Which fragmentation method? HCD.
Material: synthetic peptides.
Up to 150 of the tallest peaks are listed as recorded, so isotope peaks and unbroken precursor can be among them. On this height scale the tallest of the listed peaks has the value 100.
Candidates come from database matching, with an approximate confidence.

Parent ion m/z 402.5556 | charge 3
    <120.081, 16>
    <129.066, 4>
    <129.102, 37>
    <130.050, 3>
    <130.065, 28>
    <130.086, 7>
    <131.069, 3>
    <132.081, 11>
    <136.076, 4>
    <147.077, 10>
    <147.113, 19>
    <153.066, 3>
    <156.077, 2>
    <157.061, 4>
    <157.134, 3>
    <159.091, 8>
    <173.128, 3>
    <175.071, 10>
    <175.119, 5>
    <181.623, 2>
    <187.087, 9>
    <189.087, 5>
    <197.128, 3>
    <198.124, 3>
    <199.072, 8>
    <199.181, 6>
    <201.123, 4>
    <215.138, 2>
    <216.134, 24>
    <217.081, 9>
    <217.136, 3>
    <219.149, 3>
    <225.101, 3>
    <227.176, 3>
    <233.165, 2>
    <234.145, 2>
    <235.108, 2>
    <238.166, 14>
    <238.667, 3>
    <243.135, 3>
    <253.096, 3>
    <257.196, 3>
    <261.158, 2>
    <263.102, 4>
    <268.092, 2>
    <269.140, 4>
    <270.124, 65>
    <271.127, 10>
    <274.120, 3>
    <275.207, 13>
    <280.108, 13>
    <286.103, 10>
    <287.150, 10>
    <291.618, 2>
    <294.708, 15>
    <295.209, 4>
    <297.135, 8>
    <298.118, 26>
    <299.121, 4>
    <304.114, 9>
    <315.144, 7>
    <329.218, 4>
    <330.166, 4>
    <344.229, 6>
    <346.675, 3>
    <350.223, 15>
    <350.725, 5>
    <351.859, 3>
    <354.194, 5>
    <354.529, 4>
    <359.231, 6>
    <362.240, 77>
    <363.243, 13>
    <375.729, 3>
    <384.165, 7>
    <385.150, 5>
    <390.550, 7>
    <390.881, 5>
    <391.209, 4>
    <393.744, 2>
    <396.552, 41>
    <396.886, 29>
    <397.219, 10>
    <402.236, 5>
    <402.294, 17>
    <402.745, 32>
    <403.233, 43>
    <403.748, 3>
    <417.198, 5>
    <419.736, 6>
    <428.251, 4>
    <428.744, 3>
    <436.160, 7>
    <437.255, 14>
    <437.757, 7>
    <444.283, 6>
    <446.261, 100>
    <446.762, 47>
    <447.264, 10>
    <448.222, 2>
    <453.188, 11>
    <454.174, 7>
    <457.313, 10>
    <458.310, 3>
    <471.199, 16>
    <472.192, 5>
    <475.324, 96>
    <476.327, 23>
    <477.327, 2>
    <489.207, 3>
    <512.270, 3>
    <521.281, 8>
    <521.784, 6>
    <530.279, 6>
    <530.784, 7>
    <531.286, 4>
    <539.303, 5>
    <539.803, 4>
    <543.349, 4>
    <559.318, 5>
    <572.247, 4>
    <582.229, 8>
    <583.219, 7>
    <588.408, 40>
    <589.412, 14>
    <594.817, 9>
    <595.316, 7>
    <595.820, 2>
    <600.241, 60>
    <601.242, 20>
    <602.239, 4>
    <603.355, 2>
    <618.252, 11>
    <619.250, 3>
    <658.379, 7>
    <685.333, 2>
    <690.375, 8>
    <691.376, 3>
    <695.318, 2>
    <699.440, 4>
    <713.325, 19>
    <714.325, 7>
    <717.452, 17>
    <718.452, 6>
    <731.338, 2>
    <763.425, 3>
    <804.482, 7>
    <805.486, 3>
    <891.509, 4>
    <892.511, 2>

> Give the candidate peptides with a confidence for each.
1. QWSSELLSKK (99%)

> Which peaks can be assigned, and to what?
129.10 (y1-H2O+); 130.09 (y1-NH3+); 147.08 (internal SS-CO); 147.11 (y1+); 157.06 (internal SS-H2O); 159.09 (Imm-W); 173.13 (internal LS-CO); 175.07 (internal SS); 181.62 (y3++); 189.09 (internal SE-CO); 198.12 (internal SK-H2O); 199.07 (internal SE-H2O); 199.18 (internal LL-CO); 201.12 (internal LS); 215.14 (internal EL-CO); 216.13 (internal SK); 217.08 (internal SE); 217.14 (internal SK 13C); 227.18 (internal LL); 238.17 (y4++); 238.67 (y4++ 13C); 243.14 (internal EL); 257.20 (y2-H2O+); 274.12 (internal WS); 275.21 (y2+); 286.10 (internal SSE-H2O); 287.15 (a2+); 294.71 (y5++); 295.21 (y5++ 13C); 297.14 (b2-H2O+); 298.12 (b2-NH3+); 299.12 (b2-NH3+ 13C); 304.11 (internal SSE); 315.14 (b2+); 329.22 (internal LSK); 330.17 (internal SEL); 344.23 (y3-H2O+); 350.22 (y6-H2O++); 350.73 (y6-H2O++ 13C); 359.23 (y6++); 362.24 (y3+); 363.24 (y3+ 13C); 384.17 (b3-H2O+); 385.15 (b3-NH3+); 393.74 (y7-H2O++); 396.55 (precursor-H2O+++); 396.89 (precursor-H2O+++ 13C); 397.22 (precursor-H2O+++ 13C2); 417.20 (internal SSEL); 437.26 (y8-H2O++); 437.76 (y8-H2O++ 13C); 446.26 (y8++); 446.76 (y8++ 13C); 447.26 (y8++ 13C2); 457.31 (y4-H2O+); 471.20 (b4-H2O+); 475.32 (y4+); 476.33 (y4+ 13C); 477.33 (y4+ 13C2); 489.21 (b4+); 530.28 (b9++); 530.78 (y9-NH3++); 531.29 (y9-NH3++ 13C); 539.30 (y9++); 539.80 (y9++ 13C); 588.41 (y5+); 589.41 (y5+ 13C); 600.24 (b5-H2O+); 601.24 (b5-H2O+ 13C); 618.25 (b5+); 619.25 (b5+ 13C); 699.44 (y6-H2O+); 713.33 (b6-H2O+); 714.33 (b6-H2O+ 13C); 717.45 (y6+); 718.45 (y6+ 13C); 731.34 (b6+); 804.48 (y7+); 805.49 (y7+ 13C); 891.51 (y8+); 892.51 (y8+ 13C)